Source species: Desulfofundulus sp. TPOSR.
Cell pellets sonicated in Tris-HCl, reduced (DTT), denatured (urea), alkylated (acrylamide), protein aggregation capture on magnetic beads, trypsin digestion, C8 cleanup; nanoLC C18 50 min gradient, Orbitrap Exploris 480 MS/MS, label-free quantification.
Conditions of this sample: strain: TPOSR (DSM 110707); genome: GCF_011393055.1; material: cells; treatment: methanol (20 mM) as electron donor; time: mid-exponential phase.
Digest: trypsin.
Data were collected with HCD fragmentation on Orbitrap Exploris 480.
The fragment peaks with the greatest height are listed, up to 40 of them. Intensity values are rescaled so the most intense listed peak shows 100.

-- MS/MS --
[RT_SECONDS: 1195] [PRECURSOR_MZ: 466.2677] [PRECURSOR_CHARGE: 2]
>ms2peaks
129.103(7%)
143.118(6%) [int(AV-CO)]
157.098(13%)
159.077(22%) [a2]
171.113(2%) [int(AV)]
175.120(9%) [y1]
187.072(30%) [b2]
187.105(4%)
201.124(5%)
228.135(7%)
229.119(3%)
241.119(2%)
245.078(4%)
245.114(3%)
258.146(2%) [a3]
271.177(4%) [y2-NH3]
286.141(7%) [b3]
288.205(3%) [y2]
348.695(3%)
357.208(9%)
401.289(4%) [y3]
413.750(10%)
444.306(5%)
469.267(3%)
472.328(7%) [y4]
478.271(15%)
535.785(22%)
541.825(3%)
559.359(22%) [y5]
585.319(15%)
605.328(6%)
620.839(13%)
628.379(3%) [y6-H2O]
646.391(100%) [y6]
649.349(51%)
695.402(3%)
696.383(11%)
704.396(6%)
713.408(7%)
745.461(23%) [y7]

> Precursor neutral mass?
930.521 Da, obtained as 2 × (m/z − 1.00728).

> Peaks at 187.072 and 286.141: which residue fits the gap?
The match is valine (V): gap 99.069, residue mass 99.068.

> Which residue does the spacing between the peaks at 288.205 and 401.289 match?
With a residue mass of 113.084, leucine or isoleucine (L/I) matches the gap of 113.084.

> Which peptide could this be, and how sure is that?
- DAVSSAIIR, 99%